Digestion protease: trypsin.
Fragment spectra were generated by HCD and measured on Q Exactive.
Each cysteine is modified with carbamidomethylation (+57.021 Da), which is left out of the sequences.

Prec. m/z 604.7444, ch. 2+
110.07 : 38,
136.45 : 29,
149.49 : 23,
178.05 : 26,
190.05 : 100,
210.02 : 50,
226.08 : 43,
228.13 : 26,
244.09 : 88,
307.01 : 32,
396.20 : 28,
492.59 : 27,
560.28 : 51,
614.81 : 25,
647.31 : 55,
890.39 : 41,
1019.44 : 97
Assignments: 190.05 = b1, 244.09 = DQ internal, 560.28 = y6, 647.31 = y7, 890.39 = y9, 1019.44 = y10
Peptide candidates:
1) [+42.0106]-M[+15.9949]EDQSGSSGPR 90%
Modifications: acetylation on the N-terminus and oxidation on M1; Molecular formula: C45H73N15O22S; Intensity explained: 55%; Cleavages seen: 4 of 10; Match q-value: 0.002; Neutral mass: 1207.474 Da